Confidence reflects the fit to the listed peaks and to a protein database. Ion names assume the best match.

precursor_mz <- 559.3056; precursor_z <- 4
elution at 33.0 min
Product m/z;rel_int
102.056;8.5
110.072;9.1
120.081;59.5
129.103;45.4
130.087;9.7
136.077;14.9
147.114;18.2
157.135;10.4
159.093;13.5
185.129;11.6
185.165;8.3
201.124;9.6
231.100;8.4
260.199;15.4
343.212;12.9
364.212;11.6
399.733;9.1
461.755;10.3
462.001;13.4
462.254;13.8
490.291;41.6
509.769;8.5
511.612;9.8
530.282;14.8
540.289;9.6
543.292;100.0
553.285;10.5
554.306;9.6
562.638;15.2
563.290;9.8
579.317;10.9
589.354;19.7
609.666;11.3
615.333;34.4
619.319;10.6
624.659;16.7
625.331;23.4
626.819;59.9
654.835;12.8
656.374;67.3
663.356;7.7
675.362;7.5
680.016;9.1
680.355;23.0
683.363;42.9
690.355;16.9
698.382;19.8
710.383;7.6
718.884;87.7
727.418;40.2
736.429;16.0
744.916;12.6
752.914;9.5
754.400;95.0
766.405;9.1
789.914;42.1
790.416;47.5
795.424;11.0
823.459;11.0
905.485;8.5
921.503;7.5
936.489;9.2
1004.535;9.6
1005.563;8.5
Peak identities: 147.114: y1; 1004.535: y8; 553.285: y9^2+; 626.819: y10^2+; 683.363: y11^2+; 718.884: y12^2+; 754.400: y13^2+; 789.914: y14^2+; 543.292: b5; 656.374: b6; 727.418: b7; 364.212: b7^2+; 399.733: b8^2+; 129.103: y1-18; 130.087: y1-17; 710.383: b7-17; 157.135: internal-AL-28; 185.129: internal-AL; 102.056: E immonium; 120.081: F immonium; 790.416: y14^2+ M+1
Ranked matches:
  RSALDLAAALFTARTDREEK: 0.90
Molecular formula: C95H160N30O32
Explained intensity: 58%
Bonds covered: 9 of 19
Taxon: Acididesulfobacillus acetoxydans
Stretches of unproven order: R1-D5, A13-E19

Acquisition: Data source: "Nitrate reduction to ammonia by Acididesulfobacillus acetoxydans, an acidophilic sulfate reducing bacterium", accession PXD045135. The sample under study is from Acididesulfobacillus acetoxydans. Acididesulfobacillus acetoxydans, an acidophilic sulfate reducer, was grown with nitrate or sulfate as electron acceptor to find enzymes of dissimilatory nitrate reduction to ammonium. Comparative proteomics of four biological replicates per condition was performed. Recorded for this sample: strain: DSM 29876; material: cells; medium: anoxic basal medium with glycerol and yeast extract; time: mid-exponential phase; treatment: sulfate as electron acceptor (20 mM sulfate). Proteins were subjected to digestion with trypsin. Instrument: Orbitrap Exploris 480 (fragmentation by HCD).